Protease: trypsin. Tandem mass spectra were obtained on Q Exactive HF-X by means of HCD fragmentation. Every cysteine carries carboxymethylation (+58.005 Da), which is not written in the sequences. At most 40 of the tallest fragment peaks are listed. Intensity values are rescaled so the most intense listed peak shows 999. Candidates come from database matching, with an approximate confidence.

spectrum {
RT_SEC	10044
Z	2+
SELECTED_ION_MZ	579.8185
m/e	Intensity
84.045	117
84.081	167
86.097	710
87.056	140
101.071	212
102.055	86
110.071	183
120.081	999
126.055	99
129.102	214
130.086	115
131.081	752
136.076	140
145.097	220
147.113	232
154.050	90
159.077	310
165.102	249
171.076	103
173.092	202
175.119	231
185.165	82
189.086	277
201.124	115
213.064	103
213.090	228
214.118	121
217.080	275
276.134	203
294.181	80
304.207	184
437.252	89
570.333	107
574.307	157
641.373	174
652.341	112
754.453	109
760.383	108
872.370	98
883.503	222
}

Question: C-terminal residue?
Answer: Arginine (R).

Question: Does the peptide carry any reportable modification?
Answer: No, none to report.

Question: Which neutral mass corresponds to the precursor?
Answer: 1157.622 Da, obtained as 2 × (m/z − 1.00728).

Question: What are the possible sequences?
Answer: FQELAVQAPR [near certain, 99%]

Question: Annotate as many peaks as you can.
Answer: 175.119 -> y1, 570.333 -> y5, 641.373 -> y6, 754.453 -> y7, 883.503 -> y8, 276.134 -> b2, 84.045 -> imm E-18, 86.097 -> imm L/I, 101.071 -> imm Q, 102.055 -> imm E, 120.081 -> imm F

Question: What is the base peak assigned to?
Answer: The ion at m/z 120.081 is imm F, corresponding to the immonium ion of phenylalanine.

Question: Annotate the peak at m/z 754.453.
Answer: m/z: 754.453 | Ion: y7 | Description: the last 7 residues (LAVQAPR), charge 1+